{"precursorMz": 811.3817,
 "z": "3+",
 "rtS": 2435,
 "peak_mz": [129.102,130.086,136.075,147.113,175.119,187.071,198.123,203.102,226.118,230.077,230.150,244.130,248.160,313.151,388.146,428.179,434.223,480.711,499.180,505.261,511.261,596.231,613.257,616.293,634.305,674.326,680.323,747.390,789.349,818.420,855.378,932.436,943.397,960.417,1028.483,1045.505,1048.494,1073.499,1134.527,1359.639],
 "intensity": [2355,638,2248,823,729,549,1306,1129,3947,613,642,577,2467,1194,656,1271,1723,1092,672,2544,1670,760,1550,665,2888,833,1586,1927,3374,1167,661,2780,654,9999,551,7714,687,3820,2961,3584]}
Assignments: 147.113 is y1 +K | 248.160 is y2 +T | 434.223 is y4 +GE | 505.261 is y5 +A | 634.305 is y6 +E | 747.390 is y7 +I | 818.420 is y8 +A | 1134.527 is y11 +SDN | 1359.639 is y13 +PQ | 680.323 is y13²⁺ | 511.261 is b5 | 674.326 is b6 +Y | 789.349 is b7 +D | 960.417 is b9 +NG | 480.711 is b9²⁺ | 1073.499 is b10 +I | 129.102 is y1-H2O | 130.086 is y1-NH3 | 230.150 is y2-H2O | 244.130 is y5-H2O²⁺ | 616.293 is y6-H2O | 943.397 is b9-NH3 | 1045.505 is a10 | 187.071 is GE internal | 198.123 is PQ-CO internal | 226.118 is PQ internal | 230.077 is DN internal | 313.151 is PQS internal | 388.146 is SDNA internal | 428.179 is PQSD internal | 613.257 is PQSDNA internal | 136.075 is imm. Y
Ranked matches:
1) PRGAEYDNGIPQSDNAIEAGETK: 0.99
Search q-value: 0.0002 | Precursor neutral mass: 2431.123 Da | Residues whose order the peaks leave open: P1-E5, N8-G9, P11-Q12, S13-N15, G20-E21

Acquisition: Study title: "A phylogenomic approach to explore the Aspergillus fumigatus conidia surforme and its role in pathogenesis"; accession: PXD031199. Sample conditions: material: conidial surface peptides (trypsin shaving); medium: potato dextrose agar. Protein cleavage by trypsin. Acquisition instrument: Q Exactive HF.